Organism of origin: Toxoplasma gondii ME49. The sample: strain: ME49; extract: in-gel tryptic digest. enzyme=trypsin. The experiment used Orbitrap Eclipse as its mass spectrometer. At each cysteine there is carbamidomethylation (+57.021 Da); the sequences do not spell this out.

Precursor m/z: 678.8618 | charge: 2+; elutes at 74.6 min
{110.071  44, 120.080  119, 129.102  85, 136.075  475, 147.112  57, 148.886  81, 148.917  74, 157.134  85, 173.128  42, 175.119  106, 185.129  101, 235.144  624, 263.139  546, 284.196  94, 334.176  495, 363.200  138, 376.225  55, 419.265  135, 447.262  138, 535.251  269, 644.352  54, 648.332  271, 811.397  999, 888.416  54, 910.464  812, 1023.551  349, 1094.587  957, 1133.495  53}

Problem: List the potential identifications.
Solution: YVALVYLGDTSR - 99%

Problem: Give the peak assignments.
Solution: imm(Y) (136.075); internal AL-CO (157.134); y1 (175.119); internal AL (185.129); a2 (235.144); b2 (263.139); internal VAL (284.196); b3 (334.176); y3 (363.200); internal LVY (376.225); a4 (419.265); b4 (447.262); y5 (535.251); y6 (648.332); y7 (811.397); y8 (910.464); y9 (1023.551); y10 (1094.587)

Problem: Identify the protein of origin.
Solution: Phosphatidylethanolamine-binding protein (TGME49_207930, A0A125YWH5), residues 155 to 166.

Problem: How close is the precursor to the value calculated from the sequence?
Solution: The expected m/z is 678.8615, making the error +0.4 ppm.

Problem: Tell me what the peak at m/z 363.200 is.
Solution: The identity of the m/z 363.200 peak is y3: the last 3 residues (TSR), charge 1+.

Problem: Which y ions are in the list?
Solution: y1, y3, y5, y6, y7, y8, y9 and y10.